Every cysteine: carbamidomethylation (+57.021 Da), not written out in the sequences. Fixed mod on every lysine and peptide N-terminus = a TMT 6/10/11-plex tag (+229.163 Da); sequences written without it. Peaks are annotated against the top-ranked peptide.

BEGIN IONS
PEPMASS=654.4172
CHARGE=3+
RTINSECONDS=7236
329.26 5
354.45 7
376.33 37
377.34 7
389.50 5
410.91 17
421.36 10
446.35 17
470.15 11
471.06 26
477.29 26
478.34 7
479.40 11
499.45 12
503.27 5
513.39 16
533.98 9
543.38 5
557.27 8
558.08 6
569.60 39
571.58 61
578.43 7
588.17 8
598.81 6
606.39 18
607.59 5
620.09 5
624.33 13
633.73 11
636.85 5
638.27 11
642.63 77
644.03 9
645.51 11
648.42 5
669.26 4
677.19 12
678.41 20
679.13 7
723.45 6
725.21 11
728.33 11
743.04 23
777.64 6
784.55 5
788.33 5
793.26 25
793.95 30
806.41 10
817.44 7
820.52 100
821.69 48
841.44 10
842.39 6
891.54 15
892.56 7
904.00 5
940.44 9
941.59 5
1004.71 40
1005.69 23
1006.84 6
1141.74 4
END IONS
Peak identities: 329.26 -> b1+, 376.33 -> y1+, 377.34 -> y1+ M+1, 410.91 -> y5++ or b6++, 446.35 -> b7++, 477.29 -> y2+, 478.34 -> y2+ M+1, 479.40 -> y6++, 513.39 -> b3+, 571.58 -> y8++ or b9++, 606.39 -> y3-H2O+, 607.59 -> y3-H2O+ M+1, 620.09 -> b10++, 624.33 -> y3+, 723.45 -> y4+, 725.21 -> y11++, 743.04 -> b12++, 784.55 -> b13-H2O++, 793.95 -> b13++, 820.52 -> y5+ or b6+, 891.54 -> b7+, 892.56 -> b7+ M+1, 940.44 -> y6-NH3+, 941.59 -> y6-NH3+ M+1, 1004.71 -> b8+, 1005.69 -> b8+ M+1
Proposed peptide: VLAPPLAIHPVFTK 99%
Monoisotopic mass: 1960.2279 Da | Bonds covered: 8 of 13 | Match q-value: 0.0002 | Observed mass: 1960.230 Da | Order taken from the database: L2-A3, P4-A7, H9-P10

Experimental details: This sample is of Paratrimastix pyriformis origin. The sample was digested using trypsin. Spectra were recorded on Orbitrap Fusion using CID fragmentation. Fragment masses are of low resolution, good to about 0.5 m/z.